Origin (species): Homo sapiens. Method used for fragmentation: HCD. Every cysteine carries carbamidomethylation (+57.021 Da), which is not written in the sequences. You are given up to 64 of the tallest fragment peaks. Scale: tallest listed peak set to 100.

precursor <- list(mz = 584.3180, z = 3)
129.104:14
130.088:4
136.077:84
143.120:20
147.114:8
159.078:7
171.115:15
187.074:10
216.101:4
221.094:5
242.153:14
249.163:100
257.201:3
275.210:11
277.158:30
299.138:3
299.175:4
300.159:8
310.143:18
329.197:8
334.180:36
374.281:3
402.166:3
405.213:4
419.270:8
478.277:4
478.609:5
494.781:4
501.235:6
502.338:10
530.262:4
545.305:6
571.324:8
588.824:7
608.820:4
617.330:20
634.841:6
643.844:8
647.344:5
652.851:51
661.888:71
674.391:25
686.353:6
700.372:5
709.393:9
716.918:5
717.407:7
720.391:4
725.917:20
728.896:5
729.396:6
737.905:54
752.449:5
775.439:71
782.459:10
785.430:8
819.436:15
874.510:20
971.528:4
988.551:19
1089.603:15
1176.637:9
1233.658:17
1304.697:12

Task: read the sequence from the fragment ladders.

A neutral mass of 1749.932 Da follows from the precursor at m/z 584.3180 with charge 3+.

y ladder, starting at 19.018 for water plus a proton, read from the C-terminus:
y1 147.114: +128.096 = K
y2 275.210: +128.096 = K
y3 374.281: +99.071 = V
y4 502.338: +128.057 = Q
y6 674.391: +172.053 = a gap consistent with D + G
y7 775.439: +101.048 = T
y8 874.510: +99.071 = V
y9 988.551: +114.041 = N
y10 1089.603: +101.052 = T
y11 1176.637: +87.034 = S
y12 1233.658: +57.021 = G
y13 1304.697: +71.039 = A
Intact peptide (MH+) less the final y ion: 446.24 = a gap, not read here

b series (read from the N-terminus; start 1.007, a proton):
b2 277.158: +276.151 = a gap consistent with L/I + Y
b3 334.180: +57.022 = G

Across the two ladders, b 334.180 to the complement of y 1304.697: 113.07 = L/I

Putting the steps together: [276.151]GLAGSTNVT[172.053]QVKK. This is not a full sequence. L = Leu or Ile.

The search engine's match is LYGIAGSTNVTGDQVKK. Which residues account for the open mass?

LY weighs 276.147, for the gap of 276.151.
GD weighs 172.048, for the gap of 172.053.
The whole peptide comes to 1749.926 Da, against 1749.932 measured.

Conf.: almost certain
Matched peaks:
  129.104 y1-H2O
  130.088 y1-NH3
  136.077 imm(Y)
  143.120 internal GI-CO
  147.114 y1
  159.078 internal TG
  171.115 internal GI
  216.101 internal TN
  221.094 internal YG
  242.153 internal GIA
  249.163 a2
  257.201 y2-H2O
  275.210 y2
  277.158 b2
  299.175 internal GIAG
  334.180 b3
  374.281 y3
  402.166 internal TGDQ
  494.781 y9^2
  502.338 y4
  545.305 y10^2
  588.824 y11^2
  608.820 y12-NH3^2
  617.330 y12^2
  643.844 y13-H2O^2
  652.851 y13^2
  674.391 y6
  709.393 y14^2
  728.896 y15-H2O^2
  729.396 y15-NH3^2
  737.905 y15^2
  775.439 y7
  819.436 y16^2
  874.510 y8
  971.528 y9-NH3
  988.551 y9
  1089.603 y10
  1176.637 y11
  1233.658 y12
  1304.697 y13